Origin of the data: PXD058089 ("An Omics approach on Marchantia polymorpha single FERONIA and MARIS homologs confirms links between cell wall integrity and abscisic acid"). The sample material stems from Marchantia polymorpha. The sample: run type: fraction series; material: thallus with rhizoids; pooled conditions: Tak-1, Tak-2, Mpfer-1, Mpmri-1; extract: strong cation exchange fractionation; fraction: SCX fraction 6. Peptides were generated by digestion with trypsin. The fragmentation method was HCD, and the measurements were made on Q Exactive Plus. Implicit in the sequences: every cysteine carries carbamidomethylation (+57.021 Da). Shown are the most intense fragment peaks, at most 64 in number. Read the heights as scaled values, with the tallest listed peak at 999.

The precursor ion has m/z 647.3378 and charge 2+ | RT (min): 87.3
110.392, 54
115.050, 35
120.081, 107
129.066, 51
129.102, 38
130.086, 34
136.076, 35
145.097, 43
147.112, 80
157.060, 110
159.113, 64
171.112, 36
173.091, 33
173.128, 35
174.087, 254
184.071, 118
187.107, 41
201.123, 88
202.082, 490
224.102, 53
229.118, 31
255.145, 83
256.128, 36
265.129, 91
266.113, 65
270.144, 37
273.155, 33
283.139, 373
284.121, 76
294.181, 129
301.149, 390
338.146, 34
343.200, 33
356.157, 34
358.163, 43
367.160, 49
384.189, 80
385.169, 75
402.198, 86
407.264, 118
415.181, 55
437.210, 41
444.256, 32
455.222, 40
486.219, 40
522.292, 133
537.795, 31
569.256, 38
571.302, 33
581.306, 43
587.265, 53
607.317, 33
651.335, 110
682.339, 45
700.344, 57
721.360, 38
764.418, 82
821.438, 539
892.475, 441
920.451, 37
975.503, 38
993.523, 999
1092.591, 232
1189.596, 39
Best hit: NSVTAGLEDLFK
Probability correct: 99%
Modifications: none | Formula: C57H92N14O20 | Monoisotopic mass: 1292.6612 Da | Mass error: -0.1 ppm | Intensity explained: 83% | Bond coverage: 10 of 11 | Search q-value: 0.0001 | Taxon: Marchantia polymorpha | Precursor neutral mass: 1292.661 Da
Interpreted peaks: 120.08 [imm. F]; 129.07 [int. AG]; 129.10 [y1-H2O]; 130.09 [y1-NH3]; 145.10 [int. TA-CO]; 147.11 [y1]; 159.11 [int. SV-CO]; 171.11 [int. GL]; 173.09 [int. TA]; 173.13 [int. VT-CO]; 174.09 [a2]; 184.07 [b2-H2O]; 187.11 [int. SV]; 201.12 [int. VT]; 202.08 [b2]; 229.12 [int. DL]; 273.16 [a3]; 283.14 [b3-H2O]; 284.12 [b3-NH3]; 294.18 [y2]; 301.15 [b3]; 343.20 [int. TAGL]; 358.16 [int. LED]; 384.19 [b4-H2O]; 385.17 [b4-NH3]; 402.20 [b4]; 407.26 [y3]; 415.18 [int. GLED]; 455.22 [b5-H2O]; 522.29 [y4]; 537.80 [y10-H2O++]; 581.31 [y11-H2O++]; 651.34 [y5]; 764.42 [y6]; 821.44 [y7]; 892.48 [y8]; 975.50 [y9-H2O]; 993.52 [y9]; 1092.59 [y10]